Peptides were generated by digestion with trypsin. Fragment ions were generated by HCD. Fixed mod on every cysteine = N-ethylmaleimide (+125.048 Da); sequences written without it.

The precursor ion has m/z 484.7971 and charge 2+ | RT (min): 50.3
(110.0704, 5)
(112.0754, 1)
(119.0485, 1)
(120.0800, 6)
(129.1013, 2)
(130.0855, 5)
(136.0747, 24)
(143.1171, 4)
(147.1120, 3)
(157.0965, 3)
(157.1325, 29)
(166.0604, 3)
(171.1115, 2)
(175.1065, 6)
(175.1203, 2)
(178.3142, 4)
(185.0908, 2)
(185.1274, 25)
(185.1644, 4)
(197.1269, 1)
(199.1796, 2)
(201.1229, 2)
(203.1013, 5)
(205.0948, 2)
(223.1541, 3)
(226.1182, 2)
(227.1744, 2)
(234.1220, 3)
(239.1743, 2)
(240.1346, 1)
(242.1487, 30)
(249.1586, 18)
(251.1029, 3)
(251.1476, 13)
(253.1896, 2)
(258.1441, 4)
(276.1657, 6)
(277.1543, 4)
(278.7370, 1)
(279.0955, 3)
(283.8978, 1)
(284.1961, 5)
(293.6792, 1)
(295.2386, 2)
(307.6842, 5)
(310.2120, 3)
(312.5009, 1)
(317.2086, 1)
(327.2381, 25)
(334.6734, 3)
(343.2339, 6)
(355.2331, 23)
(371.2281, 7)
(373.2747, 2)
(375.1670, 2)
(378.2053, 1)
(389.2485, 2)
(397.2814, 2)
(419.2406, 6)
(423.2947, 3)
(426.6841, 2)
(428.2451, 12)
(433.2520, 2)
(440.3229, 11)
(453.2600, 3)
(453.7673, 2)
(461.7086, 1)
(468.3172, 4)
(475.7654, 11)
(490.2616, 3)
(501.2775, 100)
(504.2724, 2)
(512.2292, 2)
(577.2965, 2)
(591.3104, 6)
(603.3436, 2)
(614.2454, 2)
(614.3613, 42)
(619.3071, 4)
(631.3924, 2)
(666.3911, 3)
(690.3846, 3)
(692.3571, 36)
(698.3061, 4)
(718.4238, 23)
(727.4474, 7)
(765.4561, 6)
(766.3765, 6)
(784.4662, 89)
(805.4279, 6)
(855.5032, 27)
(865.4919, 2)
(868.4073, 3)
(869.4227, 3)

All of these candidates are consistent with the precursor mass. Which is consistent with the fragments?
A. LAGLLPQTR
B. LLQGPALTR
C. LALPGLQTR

Answer: A, LAGLLPQTR.

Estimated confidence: 0.99
Fragment assignments:
175.1203: y1
276.1657: y2
501.2775: y4
614.3613: y5
307.6842: y5++
727.4474: y6
784.4662: y7
855.5032: y8
185.1274: b2
242.1487: b3
355.2331: b4
468.3172: b5
157.1325: a2
327.2381: a4
440.3229: a5
143.1171: int. GL-CO
171.1115: int. GL
199.1796: int. LL-CO
226.1182: int. PQ
227.1744: int. LL
284.1961: int. GLL